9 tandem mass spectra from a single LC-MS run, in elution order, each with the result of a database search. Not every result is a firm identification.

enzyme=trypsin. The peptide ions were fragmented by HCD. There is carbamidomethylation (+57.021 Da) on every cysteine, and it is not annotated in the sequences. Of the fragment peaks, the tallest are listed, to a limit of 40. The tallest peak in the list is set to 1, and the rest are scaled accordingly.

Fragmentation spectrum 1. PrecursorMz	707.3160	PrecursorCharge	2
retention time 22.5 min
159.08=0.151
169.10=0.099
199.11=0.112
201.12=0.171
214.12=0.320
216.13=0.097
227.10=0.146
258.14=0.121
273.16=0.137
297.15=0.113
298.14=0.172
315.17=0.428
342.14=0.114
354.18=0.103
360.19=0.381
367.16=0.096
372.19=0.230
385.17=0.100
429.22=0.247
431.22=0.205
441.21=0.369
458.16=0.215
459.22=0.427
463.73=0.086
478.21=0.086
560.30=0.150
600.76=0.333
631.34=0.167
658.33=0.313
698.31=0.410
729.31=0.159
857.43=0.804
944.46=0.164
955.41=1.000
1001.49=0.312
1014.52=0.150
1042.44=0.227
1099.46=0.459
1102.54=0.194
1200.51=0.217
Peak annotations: 458.16: y4 | 729.31: y7 | 955.41: y9 | 478.21: y9++ | 1042.44: y10 | 1099.46: y11 | 1200.51: y12 | 600.76: y12++ | 214.12: b3 | 315.17: b4 | 372.19: b5 | 459.22: b6 | 216.13: y2-H3PO4 | 273.16: y3-H3PO4 | 360.19: y4-H3PO4 | 560.30: y6-H3PO4 | 631.34: y7-H3PO4 | 857.43: y9-H3PO4 | 429.22: y9-H3PO4++ | 944.46: y10-H3PO4 | 1001.49: y11-H3PO4 | 1102.54: y12-H3PO4 | 297.15: b4-H2O | 354.18: b5-H2O | 441.21: b6-H2O | 431.22: a6 | 698.31: prec-H2O++ | 159.08: internal TG | 199.11: internal PE-CO | 201.12: internal VT | 227.10: internal PE | 258.14: internal GVT | 298.14: internal PEA | 385.17: internal SPEA
Best candidate: GGVTGSPEASISGS(+79.97)K
Conf.: 95%
Modified residues: phosphorylation on S14 | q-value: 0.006 | Neutral mass: 1412.617 Da | Order taken from the database: G1-V3, P7-E8, A9-I11, S12-K15

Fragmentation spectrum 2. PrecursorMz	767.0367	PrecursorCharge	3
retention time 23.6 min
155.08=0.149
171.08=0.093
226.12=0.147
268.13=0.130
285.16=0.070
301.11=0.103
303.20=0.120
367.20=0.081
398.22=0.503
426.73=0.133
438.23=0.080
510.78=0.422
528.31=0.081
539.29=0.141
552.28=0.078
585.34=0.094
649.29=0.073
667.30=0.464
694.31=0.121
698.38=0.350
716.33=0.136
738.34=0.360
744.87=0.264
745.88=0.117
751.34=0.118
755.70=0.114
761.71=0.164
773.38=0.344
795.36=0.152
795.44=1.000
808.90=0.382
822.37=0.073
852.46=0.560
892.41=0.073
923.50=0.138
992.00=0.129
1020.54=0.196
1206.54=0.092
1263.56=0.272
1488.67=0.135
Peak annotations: 303.20: y3 | 528.31: y5 | 585.34: y6 | 698.38: y7 | 795.44: y8 | 398.22: y8++ | 852.46: y9 | 426.73: y9++ | 923.50: y10 | 1020.54: y11 | 510.78: y11++ | 539.29: y12++ | 301.11: b4 | 667.30: b8 | 738.34: b9 | 795.36: b10 | 649.29: b8-H2O | 155.08: internal GP | 171.08: internal P(+15.99)G | 226.12: internal PQ | 268.13: internal GPP(+15.99) | 285.16: internal QGV | 367.20: internal PP(+15.99)GV | 438.23: internal PP(+15.99)GVA | 552.28: internal P(+15.99)GPQGV
Best candidate: GEGGPP(+15.99)GVAGP(+15.99)P(+15.99)GGSGPAGPP(+15.99)GPQGVK
Conf.: 55%
Neutral mass: 2298.088 Da

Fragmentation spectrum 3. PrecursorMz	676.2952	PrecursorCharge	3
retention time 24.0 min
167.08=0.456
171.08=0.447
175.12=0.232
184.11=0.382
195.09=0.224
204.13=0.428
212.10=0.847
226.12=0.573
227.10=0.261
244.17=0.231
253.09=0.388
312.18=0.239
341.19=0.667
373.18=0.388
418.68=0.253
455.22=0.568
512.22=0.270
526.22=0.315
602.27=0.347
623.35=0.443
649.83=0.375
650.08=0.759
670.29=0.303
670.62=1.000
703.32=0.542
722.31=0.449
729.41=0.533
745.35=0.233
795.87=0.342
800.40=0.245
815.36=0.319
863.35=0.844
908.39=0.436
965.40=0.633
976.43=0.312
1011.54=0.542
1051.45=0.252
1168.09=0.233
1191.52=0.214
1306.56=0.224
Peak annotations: 204.13: y2 | 341.19: y3 | 602.27: y5 | 703.32: y6 | 863.35: y7 | 976.43: y8 | 1191.52: y11 | 1306.56: y12 | 722.31: y13++ | 815.36: y15++ | 908.39: y17++ | 965.40: y18++ | 212.10: b2 | 418.68: b8++ | 1051.45: b11 | 526.22: b11++ | 184.11: a2 | 670.29: prec-H2O+++ | 670.62: prec-NH3+++ | 195.09: internal HG | 253.09: internal HD
Best candidate: PNGESVHDSGAICTCTHGK
Conf.: 99%
Modified residues: only the fixed ones | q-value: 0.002 | Neutral mass: 2025.864 Da | Order taken from the database: G3-E4, S5-V6, S9-A11, C15-T16, G18-K19

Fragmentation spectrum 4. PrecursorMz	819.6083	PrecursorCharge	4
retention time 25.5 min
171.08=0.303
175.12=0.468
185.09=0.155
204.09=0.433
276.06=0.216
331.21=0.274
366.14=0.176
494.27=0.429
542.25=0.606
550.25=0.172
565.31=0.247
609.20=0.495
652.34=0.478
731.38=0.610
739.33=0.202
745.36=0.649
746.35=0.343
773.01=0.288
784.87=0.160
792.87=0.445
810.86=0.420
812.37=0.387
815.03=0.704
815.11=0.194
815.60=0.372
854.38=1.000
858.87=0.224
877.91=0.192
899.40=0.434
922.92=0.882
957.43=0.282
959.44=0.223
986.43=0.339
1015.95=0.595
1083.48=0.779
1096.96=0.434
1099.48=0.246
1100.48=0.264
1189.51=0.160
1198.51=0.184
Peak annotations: 175.12: y1 | 331.21: y3 | 494.27: y4 | 565.31: y5 | 652.34: y6 | 812.37: y7 | 899.40: y8 | 986.43: y9 | 1083.48: y10 | 542.25: y10++ | 1198.51: y11 | 731.38: b8 | 792.87: b17++ | 877.91: b19++ | 959.44: b20++ | 1096.96: b22++ | 815.11: prec-H2O++++ | 171.08: internal P(+15.99)G | 185.09: internal PS | 276.06: internal CD | 609.20: internal P(+15.99)GYCD
Best candidate: GPP(+15.99)GHLGVP(+15.99)GP(+15.99)QGP(+15.99)SGQP(+15.99)GYCDPSSCSAYGVR
Conf.: 20%
Close rivals: GP(+15.99)PGHLGVP(+15.99)GP(+15.99)QGP(+15.99)SGQP(+15.99)GYCDPSSCSAYGVR (10%)
The peaks do not settle the modification site.
Neutral mass: 3274.404 Da

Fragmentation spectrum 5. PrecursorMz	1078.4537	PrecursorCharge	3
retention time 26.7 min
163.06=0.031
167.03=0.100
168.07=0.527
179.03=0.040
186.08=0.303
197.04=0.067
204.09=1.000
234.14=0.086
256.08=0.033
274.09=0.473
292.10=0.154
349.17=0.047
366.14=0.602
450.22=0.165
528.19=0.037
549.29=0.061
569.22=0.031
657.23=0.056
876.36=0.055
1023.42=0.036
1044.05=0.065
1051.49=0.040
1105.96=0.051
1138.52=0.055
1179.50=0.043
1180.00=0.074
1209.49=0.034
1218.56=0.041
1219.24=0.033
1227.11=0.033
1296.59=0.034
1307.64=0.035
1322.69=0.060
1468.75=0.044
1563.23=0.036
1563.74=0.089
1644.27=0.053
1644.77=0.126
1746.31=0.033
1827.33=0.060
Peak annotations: 234.14: y2 | 349.17: y3 | 450.22: y4 | 549.29: y5 | 1051.49: y10 | 1138.52: y11 | 1296.59: y13 | 1105.96: y22++ | 1179.50: y23++ | 876.36: b8 | 1023.42: b9 | 1209.49: b11 | 1180.00: y23++ isotope
Best candidate: TTSEDNEVFGEADANQNN(+0.98)GTSSQDTAVTDSK
Conf.: 60%
Close rivals: TTSEDNEVFGEADAN(+0.98)QNNGTSSQDTAVTDSK (15%); TTSEDNEVFGEADANQN(+0.98)NGTSSQDTAVTDSK (10%)
The peaks do not settle the modification site.
Neutral mass: 3232.339 Da

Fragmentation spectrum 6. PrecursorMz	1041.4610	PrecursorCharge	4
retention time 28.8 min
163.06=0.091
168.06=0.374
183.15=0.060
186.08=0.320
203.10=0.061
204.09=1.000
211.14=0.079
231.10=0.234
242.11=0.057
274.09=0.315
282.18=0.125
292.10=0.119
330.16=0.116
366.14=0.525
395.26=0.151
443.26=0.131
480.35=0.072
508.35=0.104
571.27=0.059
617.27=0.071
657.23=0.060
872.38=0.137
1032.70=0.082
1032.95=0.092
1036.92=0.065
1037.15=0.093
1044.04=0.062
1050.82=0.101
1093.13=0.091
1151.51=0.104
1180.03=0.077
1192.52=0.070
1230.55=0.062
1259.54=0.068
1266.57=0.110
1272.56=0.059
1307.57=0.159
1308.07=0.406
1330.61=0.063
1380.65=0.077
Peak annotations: 203.10: y3++ | 617.27: y5 | 1330.61: y11 | 1151.51: y20++ | 1180.03: y21++ | 1230.55: y22++ | 231.10: b2 | 330.16: b3
Best candidate: TEVP(+15.99)GSPAGTEGNCQEATGPSTVDTQNEPLDMKEPDEEK selected as M+2
Conf.: 30%
Close rivals: TEVPGSP(+15.99)AGTEGNCQEATGPSTVDTQNEPLDMKEPDEEK selected as M+2 (25%)
The peaks do not settle the modification site.
Neutral mass: 4161.815 Da (M+2 peak)

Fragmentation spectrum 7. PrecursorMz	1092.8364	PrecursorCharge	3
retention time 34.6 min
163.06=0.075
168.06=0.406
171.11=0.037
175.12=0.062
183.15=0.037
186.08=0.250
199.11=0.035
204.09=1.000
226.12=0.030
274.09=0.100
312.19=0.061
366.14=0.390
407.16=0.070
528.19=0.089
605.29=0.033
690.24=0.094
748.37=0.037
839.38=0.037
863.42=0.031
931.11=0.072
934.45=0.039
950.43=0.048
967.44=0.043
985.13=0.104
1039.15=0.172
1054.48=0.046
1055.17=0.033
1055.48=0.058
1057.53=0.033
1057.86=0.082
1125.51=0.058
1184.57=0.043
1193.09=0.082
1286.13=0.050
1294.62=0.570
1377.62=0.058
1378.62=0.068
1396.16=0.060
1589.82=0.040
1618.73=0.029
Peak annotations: 605.29: y6 | 839.38: y8 | 967.44: y10 | 1054.48: y11 | 1125.51: y12 | 1377.62: b14 | 1055.48: y11 isotope | 1378.62: b14 isotope
Best candidate: QSGLANEGTDAGYLPANSMSSVASGASFSQEGGK selected as M+1
Conf.: 50%
Close rivals: QSGLANEGTDAGYLPAN(+0.98)SMSSVASGASFSQEGGK (5%)
The extra dalton could be deamidation or an isotope peak.
Neutral mass: 3275.487 Da (M+1 peak)

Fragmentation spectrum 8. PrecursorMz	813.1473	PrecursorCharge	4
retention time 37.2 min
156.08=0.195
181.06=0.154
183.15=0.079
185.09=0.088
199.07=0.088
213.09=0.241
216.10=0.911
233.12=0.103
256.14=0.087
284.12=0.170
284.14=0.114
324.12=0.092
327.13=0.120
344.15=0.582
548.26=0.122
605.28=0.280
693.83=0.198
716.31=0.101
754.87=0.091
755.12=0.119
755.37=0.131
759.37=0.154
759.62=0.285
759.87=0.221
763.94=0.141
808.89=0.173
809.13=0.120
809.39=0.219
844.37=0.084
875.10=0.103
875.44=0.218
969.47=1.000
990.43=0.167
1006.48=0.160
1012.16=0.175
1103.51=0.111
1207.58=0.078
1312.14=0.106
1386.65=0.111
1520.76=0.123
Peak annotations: 156.08: y1 | 548.26: y5 | 605.28: y6 | 990.43: y9 | 1103.51: y10 | 1386.65: y12 | 693.83: y12++ | 1312.14: y24++ | 875.10: y24+++ | 969.47: y27+++ | 1012.16: y28+++ | 759.37: y28++++ | 216.10: b2 | 344.15: b3 | 716.31: y7-NH3 | 844.37: y8-NH3 | 199.07: b2-NH3 | 327.13: b3-NH3 | 808.89: prec-NH3++++ | 185.09: internal PD-CO | 213.09: internal PD | 256.14: internal PW-CO | 284.12: internal PDA | 284.14: internal PW | 759.62: y28++++ isotope | 759.87: y28++++ 2nd isotope | 809.13: prec-NH3++++ isotope | 809.39: prec-NH3++++ 2nd isotope | 875.44: y24+++ isotope
Best candidate: SQQPDAPLGTGANRDLELPWLEQQGPASHH
Conf.: 90%
Modified residues: none | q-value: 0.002 | Neutral mass: 3248.560 Da | Order taken from the database: S1-Q2, P4-A6, P7-L18, P19-W20, E22-Q24, P26-H29

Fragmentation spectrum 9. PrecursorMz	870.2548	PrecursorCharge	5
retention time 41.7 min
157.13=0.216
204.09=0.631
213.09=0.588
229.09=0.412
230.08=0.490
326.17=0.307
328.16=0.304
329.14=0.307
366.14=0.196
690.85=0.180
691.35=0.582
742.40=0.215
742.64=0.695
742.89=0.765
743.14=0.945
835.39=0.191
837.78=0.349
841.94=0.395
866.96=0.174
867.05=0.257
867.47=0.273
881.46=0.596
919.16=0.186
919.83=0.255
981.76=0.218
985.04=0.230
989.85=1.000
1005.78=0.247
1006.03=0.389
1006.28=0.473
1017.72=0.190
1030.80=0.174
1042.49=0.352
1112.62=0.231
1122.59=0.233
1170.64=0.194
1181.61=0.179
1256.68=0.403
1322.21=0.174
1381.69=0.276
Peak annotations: 985.04: y17++ | 1112.62: y20++ | 230.08: b2 | 329.14: b3 | 1181.61: b11 | 1381.69: b13 | 691.35: b13++
Best candidate: NN(+0.98)VVSVNKEPVAEPDIMATNGVVHVITNVLQPPANRPQER
Conf.: 25%
Close rivals: NNVVSVN(+0.98)KEPVAEPDIMATNGVVHVITNVLQPPANRPQER (15%); N(+0.98)NVVSVNKEPVAEPDIMATNGVVHVITNVLQPPANRPQER (15%)
The peaks do not settle the modification site.
Neutral mass: 4346.238 Da